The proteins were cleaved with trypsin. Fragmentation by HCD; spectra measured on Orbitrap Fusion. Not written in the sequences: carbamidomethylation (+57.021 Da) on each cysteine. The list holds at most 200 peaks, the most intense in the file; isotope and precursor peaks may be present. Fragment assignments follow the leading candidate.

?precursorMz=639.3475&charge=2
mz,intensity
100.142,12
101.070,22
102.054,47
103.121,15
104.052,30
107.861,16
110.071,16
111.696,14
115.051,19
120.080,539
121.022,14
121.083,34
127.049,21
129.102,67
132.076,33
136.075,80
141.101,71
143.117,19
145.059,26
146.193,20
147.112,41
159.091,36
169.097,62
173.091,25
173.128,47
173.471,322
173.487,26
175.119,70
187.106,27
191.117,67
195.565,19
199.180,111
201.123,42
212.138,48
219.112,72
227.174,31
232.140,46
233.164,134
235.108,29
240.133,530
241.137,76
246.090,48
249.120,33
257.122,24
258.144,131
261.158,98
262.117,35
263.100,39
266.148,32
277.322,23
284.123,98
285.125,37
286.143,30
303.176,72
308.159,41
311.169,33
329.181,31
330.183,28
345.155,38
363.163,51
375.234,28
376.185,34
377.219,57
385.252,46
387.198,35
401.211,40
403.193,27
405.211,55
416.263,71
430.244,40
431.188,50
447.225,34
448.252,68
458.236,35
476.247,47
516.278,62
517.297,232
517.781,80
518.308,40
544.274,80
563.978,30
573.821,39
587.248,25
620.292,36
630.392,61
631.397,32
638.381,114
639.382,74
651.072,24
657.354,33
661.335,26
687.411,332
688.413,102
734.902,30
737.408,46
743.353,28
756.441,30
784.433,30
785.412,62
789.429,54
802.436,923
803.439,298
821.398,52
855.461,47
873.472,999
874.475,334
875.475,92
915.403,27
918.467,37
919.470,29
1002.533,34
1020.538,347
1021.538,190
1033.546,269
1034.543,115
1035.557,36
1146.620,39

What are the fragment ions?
[(175.119, "y1+ +R"), (232.140, "y2+ +G"), (303.176, "y3+ +A"), (416.263, "y4+ +L"), (630.392, "y6+ +IT"), (687.411, "y7+ +G"), (802.436, "y8+ +N[Deamidated]"), (873.472, "y9+ +A"), (1020.538, "y10+ +F"), (145.059, "b2+ +GS"), (258.144, "b3+ +L"), (405.211, "b4+ +F"), (476.247, "b5+ +A"), (784.433, "y8-H2O+"), (785.412, "y8-NH3+"), (855.461, "y9-H2O+"), (1002.533, "y10-H2O+"), (127.049, "b2-H2O+"), (240.133, "b3-H2O+"), (387.198, "b4-H2O+"), (458.236, "b5-H2O+"), (377.219, "a4+"), (448.252, "a5+"), (173.128, "int. SL-CO"), (191.117, "int. FA-CO"), (201.123, "int. SL"), (219.112, "int. FA"), (233.164, "int. LF-CO"), (261.158, "int. LF"), (447.225, "int. LFAN[Deamidated]"), (120.080, "F immonium"), (121.083, "F immonium isotope"), (241.137, "b3-H2O+ isotope"), (631.397, "y6+ isotope"), (688.413, "y7+ isotope"), (803.439, "y8+ isotope"), (874.475, "y9+ isotope"), (875.475, "y9+ 2nd isotope"), (1021.538, "y10+ isotope")]

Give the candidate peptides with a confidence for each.
- GSLFAN[Deamidated]GITLAGR (firm, 99%)

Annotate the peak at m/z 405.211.
The peak at m/z 405.211 is assigned to b4+, which represents the first 4 residues (GSLF), charge 1+.

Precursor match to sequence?
Error in ppm: +2.3 (calculated m/z 639.3461).

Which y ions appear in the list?
y1, y2, y3, y4, y6, y7, y8, y9 and y10.